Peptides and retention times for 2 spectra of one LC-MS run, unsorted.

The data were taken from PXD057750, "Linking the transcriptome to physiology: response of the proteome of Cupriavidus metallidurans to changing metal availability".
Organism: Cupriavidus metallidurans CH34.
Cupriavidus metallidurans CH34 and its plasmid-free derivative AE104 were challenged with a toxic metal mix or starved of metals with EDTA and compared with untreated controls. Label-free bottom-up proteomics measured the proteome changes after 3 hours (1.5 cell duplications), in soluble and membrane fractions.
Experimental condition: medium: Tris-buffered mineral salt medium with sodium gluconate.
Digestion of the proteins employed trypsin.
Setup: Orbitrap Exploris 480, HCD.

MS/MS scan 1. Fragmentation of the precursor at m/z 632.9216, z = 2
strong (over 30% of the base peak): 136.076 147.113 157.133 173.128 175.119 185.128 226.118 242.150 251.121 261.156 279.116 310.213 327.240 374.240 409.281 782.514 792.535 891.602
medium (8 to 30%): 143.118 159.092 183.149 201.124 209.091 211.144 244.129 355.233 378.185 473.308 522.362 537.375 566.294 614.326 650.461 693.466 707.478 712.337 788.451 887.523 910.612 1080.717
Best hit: ALGLKPIVVINK
Confidence in the match: secure
Assignments: 147.113 is y1; 157.133 is a2; 183.149 is internal-PI-CO; 185.128 is b2; 211.144 is internal-PI; 242.150 is b3; 244.129 is y2-NH3; 261.156 is y2; 310.213 is internal-PIV; 327.240 is a4; 355.233 is b4; 374.240 is y3; 409.281 is internal-PIVV; 473.308 is y4; 522.362 is internal-PIVVI; 693.466 is b7; 782.514 is y7; 792.535 is b8; 891.602 is b9; 910.612 is y8; 1080.717 is y10
RT (min): 103.3

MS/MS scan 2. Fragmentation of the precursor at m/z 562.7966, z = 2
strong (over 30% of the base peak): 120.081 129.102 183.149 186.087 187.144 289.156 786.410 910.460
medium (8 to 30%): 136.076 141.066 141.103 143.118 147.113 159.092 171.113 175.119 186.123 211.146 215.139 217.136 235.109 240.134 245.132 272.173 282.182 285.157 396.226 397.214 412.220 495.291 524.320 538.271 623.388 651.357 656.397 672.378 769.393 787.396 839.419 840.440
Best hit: TLAGMLEHPR
Confidence in the match: secure
Assignments: 175.119 is y1; 187.144 is a2; 215.139 is b2; 272.173 is y2; 538.271 is y4; 651.357 is y5; 839.419 is y7; 910.460 is y8
RT (min): 133.7